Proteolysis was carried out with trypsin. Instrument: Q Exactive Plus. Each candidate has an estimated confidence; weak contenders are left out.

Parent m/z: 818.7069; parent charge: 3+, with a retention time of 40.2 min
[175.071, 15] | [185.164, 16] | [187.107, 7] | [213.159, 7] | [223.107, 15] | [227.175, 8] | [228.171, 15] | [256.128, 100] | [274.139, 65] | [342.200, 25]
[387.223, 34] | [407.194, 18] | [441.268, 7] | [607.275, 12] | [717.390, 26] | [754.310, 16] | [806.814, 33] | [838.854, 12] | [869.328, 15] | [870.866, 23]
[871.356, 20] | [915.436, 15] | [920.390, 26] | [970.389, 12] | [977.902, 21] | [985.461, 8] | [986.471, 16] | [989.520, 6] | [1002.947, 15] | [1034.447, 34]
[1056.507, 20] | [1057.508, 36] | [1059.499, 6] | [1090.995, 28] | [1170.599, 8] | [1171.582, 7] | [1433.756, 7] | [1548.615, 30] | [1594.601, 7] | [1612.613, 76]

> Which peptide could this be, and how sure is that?
1. SSVLLDVKPWDDETDM(ox)AEMEK [very high]

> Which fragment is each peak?
407.194 = y3+, 607.275 = y5+, 754.310 = y6+, 869.328 = y7+, 970.389 = y8+, 1612.613 = y13+, 806.814 = y13++, 870.866 = y14++, 920.390 = y15++, 977.902 = y16++, 1034.447 = y17++, 1090.995 = y18++, 175.071 = b2+, 274.139 = b3+, 387.223 = b4+, 1548.615 = y13-CH4SO+, 1594.601 = y13-H2O+, 838.854 = y14-CH4SO++, 256.128 = b3-H2O+, 185.164 = int. VL-CO, 187.107 = int. SV, 213.159 = int. VL, 227.175 = int. LL, 228.171 = int. VK, 342.200 = int. LLD, 441.268 = int. VLLD

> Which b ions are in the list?
b2, b3 and b4.

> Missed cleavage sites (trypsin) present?
Count: 0.

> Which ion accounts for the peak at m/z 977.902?
m/z 977.902 is labelled y16++, which refers to the last 16 residues (DVKPWDDETDMAEMEK), charge 2+.